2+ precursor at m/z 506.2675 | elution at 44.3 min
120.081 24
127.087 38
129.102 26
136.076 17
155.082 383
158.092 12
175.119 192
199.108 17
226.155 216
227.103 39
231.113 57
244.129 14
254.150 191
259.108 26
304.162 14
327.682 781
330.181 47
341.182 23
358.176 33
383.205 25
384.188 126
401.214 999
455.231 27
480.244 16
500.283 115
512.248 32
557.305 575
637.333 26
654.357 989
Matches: {"(pyro)-QFVPGVPER": "99%"}
Formula: C47H70N12O13 | Theoretical neutral mass: 1010.5185 Da | Precursor mass error: +1.9 ppm | Explained intensity: 94% | Cleavages seen: 7 of 8 | Source protein: Desert hedgehog protein (DHH, O43323) | Protein positions: 47-55 | Observed mass: 1010.520 Da | Order taken from the database: Q1-F2
Assigned peaks: 120.08 imm. F, 127.09 PG-28 internal, 155.08 PG internal, 158.09 y1-17, 175.12 y1, 199.11 PE-28 internal, 227.10 PE internal, 231.11 a2, 254.15 VPG internal, 259.11 b2, 304.16 y2, 327.68 y6^2, 330.18 a3, 358.18 b3, 383.21 y3-18, 384.19 y3-17, 401.21 y3, 455.23 b4, 480.24 PGVPE internal, 500.28 y4, 512.25 b5, 557.31 y5, 637.33 y6-17, 654.36 y6

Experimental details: Organism: Homo sapiens. Proteolysis was carried out with trypsin. Fragmentation = HCD.